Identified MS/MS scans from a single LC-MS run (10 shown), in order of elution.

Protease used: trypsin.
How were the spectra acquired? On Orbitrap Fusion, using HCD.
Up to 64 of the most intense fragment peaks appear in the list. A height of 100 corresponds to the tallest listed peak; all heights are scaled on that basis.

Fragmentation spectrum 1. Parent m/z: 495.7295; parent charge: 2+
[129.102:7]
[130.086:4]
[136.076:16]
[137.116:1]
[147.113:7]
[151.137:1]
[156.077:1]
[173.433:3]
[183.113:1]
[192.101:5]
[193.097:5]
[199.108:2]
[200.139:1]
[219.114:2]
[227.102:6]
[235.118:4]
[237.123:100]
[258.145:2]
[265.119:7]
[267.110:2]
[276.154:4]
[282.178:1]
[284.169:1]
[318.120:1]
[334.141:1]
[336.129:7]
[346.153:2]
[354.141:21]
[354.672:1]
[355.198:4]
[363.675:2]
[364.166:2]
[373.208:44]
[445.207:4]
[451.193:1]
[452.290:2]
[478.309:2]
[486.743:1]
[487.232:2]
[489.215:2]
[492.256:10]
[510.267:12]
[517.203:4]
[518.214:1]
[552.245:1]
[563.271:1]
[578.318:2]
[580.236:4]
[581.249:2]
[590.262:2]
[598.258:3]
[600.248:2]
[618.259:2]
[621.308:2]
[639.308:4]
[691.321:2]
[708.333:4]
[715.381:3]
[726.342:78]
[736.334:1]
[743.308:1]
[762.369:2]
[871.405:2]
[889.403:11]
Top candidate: TYSEHPEK
Probability correct: 99%
Lower-ranked matches: -
Modified residues: none | Measured neutral mass: 989.444 Da | Order taken from the database: none
Ion assignments: 129.10 [y1-18] | 130.09 [y1-17] | 136.08 [immonium Y] | 147.11 [y1] | 199.11 [int PE-28] | 227.10 [int PE] | 235.12 [int HP] | 237.12 [a2] | 258.15 [y2-18] | 265.12 [b2] | 267.11 [int EH] | 276.15 [y2] | 334.14 [b3-18] | 336.13 [int SEH-18] | 354.14 [int SEH] | 354.67 [y6-18^2] | 355.20 [y3-18] | 363.68 [y6^2] | 373.21 [y3] | 445.21 [y7^2] | 451.19 [int SEHP] | 492.26 [y4-18] | 510.27 [y4] | 517.20 [int YSEH] | 600.25 [b5-18] | 639.31 [y5] | 708.33 [y6-18] | 726.34 [y6] | 889.40 [y7]

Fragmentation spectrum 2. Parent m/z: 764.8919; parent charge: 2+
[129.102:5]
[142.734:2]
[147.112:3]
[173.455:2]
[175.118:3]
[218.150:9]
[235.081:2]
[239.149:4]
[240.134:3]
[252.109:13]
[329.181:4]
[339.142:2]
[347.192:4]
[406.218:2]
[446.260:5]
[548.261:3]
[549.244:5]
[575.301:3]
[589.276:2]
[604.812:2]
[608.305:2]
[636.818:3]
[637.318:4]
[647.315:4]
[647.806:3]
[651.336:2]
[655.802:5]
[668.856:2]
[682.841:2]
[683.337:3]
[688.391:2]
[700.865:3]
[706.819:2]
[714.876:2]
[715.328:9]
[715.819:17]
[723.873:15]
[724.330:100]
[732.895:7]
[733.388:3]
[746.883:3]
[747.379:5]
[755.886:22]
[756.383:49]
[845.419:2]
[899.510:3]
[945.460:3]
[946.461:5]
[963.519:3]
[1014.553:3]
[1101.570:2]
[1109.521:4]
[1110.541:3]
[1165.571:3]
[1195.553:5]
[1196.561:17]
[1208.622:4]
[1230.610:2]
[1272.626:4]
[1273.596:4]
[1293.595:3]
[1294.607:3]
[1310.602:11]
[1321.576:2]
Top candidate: QKGHDM[Oxidation]KIEVEAK
Probability correct: 99%
Lower-ranked matches: -
Modified residues: oxidation on M6 | Measured neutral mass: 1527.769 Da | Order taken from the database: H4-D5, M6-K7
Ion assignments: 129.10 [y1-18] | 147.11 [y1] | 218.15 [y2] | 239.15 [b2-18] | 240.13 [b2-17] | 329.18 [y3-18] | 347.19 [y3] | 446.26 [y4] | 548.26 [b5-18] | 549.24 [b5-17] | 575.30 [y5] | 604.81 [y11-64^2] | 608.31 [y10^2] | 636.82 [y11^2] | 637.32 [y11^2 13C] | 647.32 [b11-18^2] | 647.81 [b11-17^2] | 682.84 [b12-18^2] | 688.39 [y6] | 700.87 [y12^2] | 732.90 [p-64^2] | 755.89 [p-18^2] | 756.38 [p-17^2] | 963.52 [y8] | 1165.57 [b10-17] | 1208.62 [y11-64] | 1272.63 [y11] | 1294.61 [b11-17]

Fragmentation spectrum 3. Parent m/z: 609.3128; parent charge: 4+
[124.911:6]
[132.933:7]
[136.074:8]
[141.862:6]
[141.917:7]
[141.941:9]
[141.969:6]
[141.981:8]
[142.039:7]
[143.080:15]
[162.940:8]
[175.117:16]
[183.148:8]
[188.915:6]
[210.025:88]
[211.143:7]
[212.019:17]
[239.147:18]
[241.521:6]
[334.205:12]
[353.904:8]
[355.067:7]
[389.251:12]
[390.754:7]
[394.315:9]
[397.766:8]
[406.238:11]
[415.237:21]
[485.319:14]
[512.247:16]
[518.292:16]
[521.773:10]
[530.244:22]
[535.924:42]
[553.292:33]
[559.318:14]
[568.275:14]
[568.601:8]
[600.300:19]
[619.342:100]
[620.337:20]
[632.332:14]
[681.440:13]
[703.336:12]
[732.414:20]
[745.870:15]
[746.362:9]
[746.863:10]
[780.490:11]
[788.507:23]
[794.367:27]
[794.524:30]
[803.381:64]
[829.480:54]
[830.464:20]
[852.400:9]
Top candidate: RPEEPPRKDPSSNDPLTETIR
Probability correct: 90%
Lower-ranked matches: -
Modified residues: none | Measured neutral mass: 2433.222 Da | Order taken from the database: R1-E4, P5-D9, P10-N13, T19-I20
Ion assignments: 175.12 [y1] | 183.15 [int PL-28] | 211.14 [int PL] | 389.25 [y3] | 406.24 [y7-18^2] | 415.24 [y7^2] | 512.25 [b4] | 518.29 [y4] | 535.92 [b14^3] | 553.29 [b9^2] | 568.28 [b15^3] | 619.34 [y5] | 732.41 [y6] | 745.87 [b13^2] | 794.37 [b14-18^2] | 803.38 [b14^2] | 829.48 [y7]

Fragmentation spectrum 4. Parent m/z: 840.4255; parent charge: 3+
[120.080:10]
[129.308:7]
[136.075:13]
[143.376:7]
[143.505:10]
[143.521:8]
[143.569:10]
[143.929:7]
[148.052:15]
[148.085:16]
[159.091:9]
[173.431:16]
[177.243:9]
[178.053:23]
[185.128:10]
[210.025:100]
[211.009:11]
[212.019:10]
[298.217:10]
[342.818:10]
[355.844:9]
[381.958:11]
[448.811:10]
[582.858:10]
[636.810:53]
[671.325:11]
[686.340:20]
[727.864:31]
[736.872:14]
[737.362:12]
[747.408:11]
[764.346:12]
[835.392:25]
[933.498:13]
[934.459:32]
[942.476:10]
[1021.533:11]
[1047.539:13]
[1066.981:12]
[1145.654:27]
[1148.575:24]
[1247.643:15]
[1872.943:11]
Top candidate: VRYTQVWSHDVTIVANSTEASR
Probability correct: 90%
Lower-ranked matches: -
Modified residues: none | Measured neutral mass: 2518.255 Da | Order taken from the database: V1-V6, S8-D10, N16-R22
Ion assignments: 120.08 [b2-17^2] | 136.08 [immonium Y] | 159.09 [immonium W] | 636.81 [b10^2] | 686.34 [b11^2] | 727.86 [b12-18^2] | 736.87 [b12^2] | 747.41 [b6] | 764.35 [y7] | 835.39 [y8] | 933.50 [b7] | 934.46 [y9] | 1047.54 [y10] | 1148.58 [y11] | 1247.64 [y12]

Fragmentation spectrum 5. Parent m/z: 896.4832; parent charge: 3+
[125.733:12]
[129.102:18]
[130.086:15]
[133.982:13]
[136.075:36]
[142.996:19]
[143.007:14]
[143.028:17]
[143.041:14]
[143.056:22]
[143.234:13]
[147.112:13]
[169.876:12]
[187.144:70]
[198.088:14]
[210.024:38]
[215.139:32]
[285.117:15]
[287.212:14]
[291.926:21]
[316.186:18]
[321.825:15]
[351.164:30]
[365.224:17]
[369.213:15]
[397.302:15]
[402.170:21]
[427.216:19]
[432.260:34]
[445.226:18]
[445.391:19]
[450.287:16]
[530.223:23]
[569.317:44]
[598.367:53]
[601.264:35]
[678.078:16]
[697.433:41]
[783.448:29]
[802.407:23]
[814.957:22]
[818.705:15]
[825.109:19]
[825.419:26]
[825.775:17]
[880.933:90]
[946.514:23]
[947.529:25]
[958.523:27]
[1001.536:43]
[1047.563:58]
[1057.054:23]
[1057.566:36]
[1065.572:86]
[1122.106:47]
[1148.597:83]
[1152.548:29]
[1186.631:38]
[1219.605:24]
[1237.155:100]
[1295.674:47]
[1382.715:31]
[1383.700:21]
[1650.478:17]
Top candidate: TLTEIQSTADRQIFEEKVGPLVGR
Probability correct: 90%
Lower-ranked matches: -
Modified residues: none | Measured neutral mass: 2686.428 Da | Order taken from the database: T1-L2, S7-K17, G19-R24
Ion assignments: 187.14 [a2] | 215.14 [b2] | 316.19 [b3] | 427.22 [b4-18] | 445.23 [b4] | 598.37 [y6] | 697.43 [y7] | 825.11 [y22^3] | 1001.54 [y18^2] | 1057.05 [y19-17^2] | 1065.57 [y19^2] | 1122.11 [y20^2] | 1186.63 [y21^2] | 1237.16 [y22^2]

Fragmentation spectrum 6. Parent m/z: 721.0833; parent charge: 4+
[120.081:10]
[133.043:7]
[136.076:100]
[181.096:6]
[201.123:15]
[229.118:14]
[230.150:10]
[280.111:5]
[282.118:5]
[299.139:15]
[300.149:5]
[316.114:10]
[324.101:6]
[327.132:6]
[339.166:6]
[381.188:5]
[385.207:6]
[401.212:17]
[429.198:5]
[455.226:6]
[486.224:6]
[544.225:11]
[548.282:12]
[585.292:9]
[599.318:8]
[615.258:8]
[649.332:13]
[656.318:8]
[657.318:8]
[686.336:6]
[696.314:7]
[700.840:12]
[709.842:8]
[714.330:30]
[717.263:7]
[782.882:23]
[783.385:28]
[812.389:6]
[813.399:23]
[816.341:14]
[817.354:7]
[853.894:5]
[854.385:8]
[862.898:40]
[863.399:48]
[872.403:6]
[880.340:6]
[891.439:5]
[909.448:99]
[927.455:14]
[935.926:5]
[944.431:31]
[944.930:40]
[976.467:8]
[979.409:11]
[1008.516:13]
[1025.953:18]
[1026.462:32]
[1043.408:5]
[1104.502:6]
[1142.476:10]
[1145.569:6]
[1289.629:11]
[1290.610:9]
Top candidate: VEAEDLGVYYC[Carbamidomethyl]FQGSHVPYTFGGGTK
Probability correct: 90%
Lower-ranked matches: -
Modified residues: carbamidomethylation on C11 | Measured neutral mass: 2880.304 Da | Order taken from the database: V1-E2, A3-E4, L6-G7, Y10-V17, Y19-K26
Ion assignments: 120.08 [immonium F] | 133.04 [immonium C(cam)] | 136.08 [immonium Y] | 201.12 [a2] | 229.12 [b2] | 230.15 [y2-18] | 282.12 [int GSH] | 299.14 [int YY-28] | 316.11 [int AED] | 324.10 [int YC[Carbamidomethyl]] | 327.13 [int YY] | 381.19 [int GSHV] | 385.21 [int DLGV] | 401.21 [y5-18] | 429.20 [b4] | 455.23 [y9-18^2] | 544.23 [b5] | 548.28 [y6-18] | 649.33 [y7-18] | 686.34 [a7] | 696.31 [b7-18] | 709.84 [y14-17^2] | 714.33 [b7] | 782.88 [y15-18^2] | 783.39 [y15-18^2 13C] | 812.39 [y8-18] | 813.40 [b8] | 862.90 [y16-18^2] | 863.40 [y16-18^2 13C] | 909.45 [y9-18] | 927.46 [y9] | 944.43 [y17-18^2] | 944.93 [y17-18^2 13C] | 976.47 [b9] | 1008.52 [y10-18] | 1025.95 [y18-18^2] | 1026.46 [b18^2] | 1104.50 [y20-17^2] | 1145.57 [y11-18] | 1289.63 [y13-18] | 1290.61 [y13-17]

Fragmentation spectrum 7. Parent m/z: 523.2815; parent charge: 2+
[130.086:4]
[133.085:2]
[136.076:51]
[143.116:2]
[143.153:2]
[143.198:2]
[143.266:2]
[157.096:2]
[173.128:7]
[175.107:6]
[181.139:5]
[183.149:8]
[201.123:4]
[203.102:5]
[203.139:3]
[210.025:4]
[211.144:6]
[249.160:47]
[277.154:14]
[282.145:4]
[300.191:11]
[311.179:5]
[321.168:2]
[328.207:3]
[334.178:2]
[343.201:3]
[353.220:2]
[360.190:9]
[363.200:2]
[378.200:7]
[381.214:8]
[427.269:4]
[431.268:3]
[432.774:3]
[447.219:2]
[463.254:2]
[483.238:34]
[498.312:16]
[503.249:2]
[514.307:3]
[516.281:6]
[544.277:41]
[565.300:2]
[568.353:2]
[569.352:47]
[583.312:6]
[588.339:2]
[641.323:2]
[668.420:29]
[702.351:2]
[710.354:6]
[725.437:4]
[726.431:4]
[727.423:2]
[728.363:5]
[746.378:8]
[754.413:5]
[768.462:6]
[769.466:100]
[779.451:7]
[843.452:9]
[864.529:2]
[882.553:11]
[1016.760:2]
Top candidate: TTPPSVYPLA
Probability correct: 90%
Lower-ranked matches: -
Modified residues: none | Measured neutral mass: 1044.548 Da | Order taken from the database: P3-V6, L9-A10
Ion assignments: 136.08 [immonium Y] | 175.11 [a2] | 203.10 [b2] | 203.14 [y2] | 282.15 [b3-18] | 300.19 [y3] | 463.25 [y4] | 565.30 [b6-18] | 583.31 [b6] | 728.36 [b7-18] | 746.38 [b7] | 843.45 [y8]

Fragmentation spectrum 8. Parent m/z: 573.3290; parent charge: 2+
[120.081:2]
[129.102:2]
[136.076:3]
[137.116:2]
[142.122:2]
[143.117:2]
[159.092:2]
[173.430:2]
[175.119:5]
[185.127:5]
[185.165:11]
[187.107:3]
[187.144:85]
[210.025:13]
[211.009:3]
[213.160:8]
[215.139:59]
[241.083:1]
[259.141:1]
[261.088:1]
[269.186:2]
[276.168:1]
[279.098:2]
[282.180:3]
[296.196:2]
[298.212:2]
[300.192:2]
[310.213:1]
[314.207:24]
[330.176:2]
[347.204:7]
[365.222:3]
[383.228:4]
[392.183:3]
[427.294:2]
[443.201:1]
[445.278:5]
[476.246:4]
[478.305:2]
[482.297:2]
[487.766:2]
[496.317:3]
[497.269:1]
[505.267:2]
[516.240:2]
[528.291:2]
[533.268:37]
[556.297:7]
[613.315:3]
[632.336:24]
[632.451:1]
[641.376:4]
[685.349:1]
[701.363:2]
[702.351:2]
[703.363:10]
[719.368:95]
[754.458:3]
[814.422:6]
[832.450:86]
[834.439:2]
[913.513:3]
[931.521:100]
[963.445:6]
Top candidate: TIVLSVGEATR
Probability correct: 99%
Lower-ranked matches: -
Modified residues: none | Measured neutral mass: 1144.643 Da | Order taken from the database: T1-I2
Ion assignments: 175.12 [y1] | 185.17 [int IV-28] | 187.11 [int SV] | 187.14 [a2] | 213.16 [int IV] | 215.14 [b2] | 259.14 [y2-17] | 276.17 [y2] | 282.18 [int VLS-18] | 296.20 [b3-18] | 300.19 [int VLS] | 314.21 [b3] | 330.18 [y3-17] | 347.20 [y3] | 427.29 [b4] | 476.25 [y4] | 496.32 [b5-18] | 516.24 [y5-17] | 533.27 [y5] | 632.34 [y6] | 701.36 [y7-18] | 719.37 [y7] | 832.45 [y8] | 913.51 [y9-18] | 931.52 [y9]

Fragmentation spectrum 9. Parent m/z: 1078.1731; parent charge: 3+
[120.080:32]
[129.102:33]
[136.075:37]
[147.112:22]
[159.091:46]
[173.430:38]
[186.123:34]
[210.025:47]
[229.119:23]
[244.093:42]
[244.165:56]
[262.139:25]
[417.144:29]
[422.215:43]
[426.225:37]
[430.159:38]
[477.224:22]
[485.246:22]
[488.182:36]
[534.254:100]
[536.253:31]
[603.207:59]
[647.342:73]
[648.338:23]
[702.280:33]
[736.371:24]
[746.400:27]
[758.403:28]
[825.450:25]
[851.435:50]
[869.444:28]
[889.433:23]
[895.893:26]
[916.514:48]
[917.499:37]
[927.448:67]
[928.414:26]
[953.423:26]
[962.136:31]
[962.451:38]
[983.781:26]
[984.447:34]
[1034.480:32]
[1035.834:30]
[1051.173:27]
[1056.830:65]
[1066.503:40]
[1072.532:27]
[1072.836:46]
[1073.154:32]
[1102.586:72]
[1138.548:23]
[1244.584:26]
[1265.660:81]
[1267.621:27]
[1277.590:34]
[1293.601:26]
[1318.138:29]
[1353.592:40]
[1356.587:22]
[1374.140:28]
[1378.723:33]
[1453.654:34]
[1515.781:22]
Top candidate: NVAHNSLM[Oxidation]AM[Oxidation]AEETGEHLYWGLVLGSQDK
Probability correct: 99%
Lower-ranked matches: -
Modified residues: oxidation on M8 and oxidation on M10 | Measured neutral mass: 3231.497 Da | Order taken from the database: N1-H4, S6-L7, M8-M10, A11-T14, G15-E16, G21-L22, S26-Q27
Ion assignments: 129.10 [y1-18] | 136.08 [immonium Y] | 147.11 [y1] | 159.09 [immonium W] | 186.12 [a2] | 262.14 [y2] | 422.22 [b4] | 477.22 [y4] | 534.25 [y5] | 536.25 [b5] | 647.34 [y6] | 736.37 [b7] | 746.40 [y7] | 758.40 [y13^2] | 851.44 [y15^2] | 916.51 [y9] | 984.45 [b18^2] | 1056.83 [p-64^3] | 1066.50 [y19^2] | 1102.59 [y10] | 1265.66 [y11] | 1293.60 [b23^2] | 1378.72 [y12] | 1515.78 [y13]

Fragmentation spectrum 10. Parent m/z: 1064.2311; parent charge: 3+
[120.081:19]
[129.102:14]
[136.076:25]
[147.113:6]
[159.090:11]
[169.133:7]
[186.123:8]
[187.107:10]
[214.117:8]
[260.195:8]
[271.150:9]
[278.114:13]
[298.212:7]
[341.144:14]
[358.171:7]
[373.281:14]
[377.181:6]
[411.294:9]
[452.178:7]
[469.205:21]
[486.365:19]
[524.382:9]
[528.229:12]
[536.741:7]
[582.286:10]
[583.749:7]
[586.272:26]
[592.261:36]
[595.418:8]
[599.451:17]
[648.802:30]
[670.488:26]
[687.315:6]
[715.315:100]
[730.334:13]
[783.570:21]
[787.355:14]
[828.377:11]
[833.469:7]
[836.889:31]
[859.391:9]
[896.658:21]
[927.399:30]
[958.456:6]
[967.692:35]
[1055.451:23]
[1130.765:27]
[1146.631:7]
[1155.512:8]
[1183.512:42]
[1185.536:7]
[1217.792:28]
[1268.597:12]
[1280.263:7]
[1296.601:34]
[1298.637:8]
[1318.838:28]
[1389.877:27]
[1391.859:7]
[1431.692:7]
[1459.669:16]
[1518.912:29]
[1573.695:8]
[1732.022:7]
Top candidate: NRWEEPDQQLYNVEATSYALLALLLLK
Probability correct: 99%
Lower-ranked matches: -
Modified residues: none | Measured neutral mass: 3189.671 Da | Order taken from the database: N1-R2, W3-E4, P6-D7
Ion assignments: 129.10 [y1-18] | 136.08 [immonium Y] | 147.11 [y1] | 159.09 [immonium W] | 186.12 [int NV-28] | 214.12 [int NV] | 260.20 [y2] | 271.15 [b2] | 278.11 [int YN] | 298.21 [int ALL] | 341.14 [int PDQ] | 373.28 [y3] | 377.18 [int YNV] | 411.29 [int LLAL] | 469.21 [int PDQQ] | 486.37 [y4] | 528.23 [b8^2] | 582.29 [int PDQQL] | 583.75 [b9-17^2] | 586.27 [b4] | 592.26 [b9^2] | 599.45 [y5] | 648.80 [b10^2] | 670.49 [y6] | 715.32 [b5] | 730.33 [b11^2] | 783.57 [y7] | 787.36 [b12^2] | 828.38 [b13-17^2] | 836.89 [b13^2] | 896.66 [y8] | 927.40 [b7] | 967.69 [y9] | 1055.45 [b8] | 1130.77 [y10] | 1155.51 [a9] | 1183.51 [b9] | 1217.79 [y11] | 1268.60 [a10] | 1296.60 [b10] | 1318.84 [y12] | 1389.88 [y13] | 1459.67 [b11] | 1518.91 [y14] | 1573.70 [b12] | 1732.02 [y16]